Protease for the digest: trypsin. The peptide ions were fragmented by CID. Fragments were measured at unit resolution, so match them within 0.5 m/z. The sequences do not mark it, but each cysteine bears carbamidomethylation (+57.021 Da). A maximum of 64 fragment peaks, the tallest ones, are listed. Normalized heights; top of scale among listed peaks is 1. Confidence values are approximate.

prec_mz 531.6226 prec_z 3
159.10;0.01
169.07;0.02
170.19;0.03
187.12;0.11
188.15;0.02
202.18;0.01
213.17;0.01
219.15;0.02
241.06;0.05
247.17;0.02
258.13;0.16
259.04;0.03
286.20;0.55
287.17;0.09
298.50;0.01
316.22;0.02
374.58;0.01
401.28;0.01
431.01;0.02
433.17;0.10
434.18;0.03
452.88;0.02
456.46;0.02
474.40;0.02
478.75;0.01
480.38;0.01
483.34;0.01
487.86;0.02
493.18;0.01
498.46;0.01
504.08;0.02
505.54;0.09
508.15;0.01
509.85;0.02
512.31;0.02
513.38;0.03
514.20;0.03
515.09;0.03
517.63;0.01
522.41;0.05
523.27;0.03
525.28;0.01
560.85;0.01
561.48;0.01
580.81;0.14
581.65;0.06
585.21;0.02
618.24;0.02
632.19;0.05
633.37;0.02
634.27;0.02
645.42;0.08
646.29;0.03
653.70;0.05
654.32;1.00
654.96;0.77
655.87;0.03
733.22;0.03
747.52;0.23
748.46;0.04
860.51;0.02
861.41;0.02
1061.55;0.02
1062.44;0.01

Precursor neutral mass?
It comes to 1591.846 Da, via (m/z − 1.00728) × 3.

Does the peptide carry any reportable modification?
Yes: a heavy SILAC label on K14.

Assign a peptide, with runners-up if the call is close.
VWFVSNIDGTHIAK(+6) (confidence 0.99)

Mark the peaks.
654.32 = y12^2, 286.20 = b2, 747.52 = y13^2 or y7, 258.13 = a2, 580.81 = y11^2, 433.17 = b3, 645.42 = y12-H2O^2, 632.19 = y6, 522.41 = y10-H2O^2, 514.20 = b4-H2O, 733.22 = b6, 434.18 = b3 M+1, 509.85 = b9^2, 860.51 = y8, 474.40 = y4, 487.86 = y9^2, 633.37 = y6 M+1

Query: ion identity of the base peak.
The identity of the m/z 654.32 peak is y12^2: the last 12 residues (FVSNIDGTHIAK), charge 2+.

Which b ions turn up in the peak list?
b2, b3, b6 and b9.

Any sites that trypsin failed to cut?
None.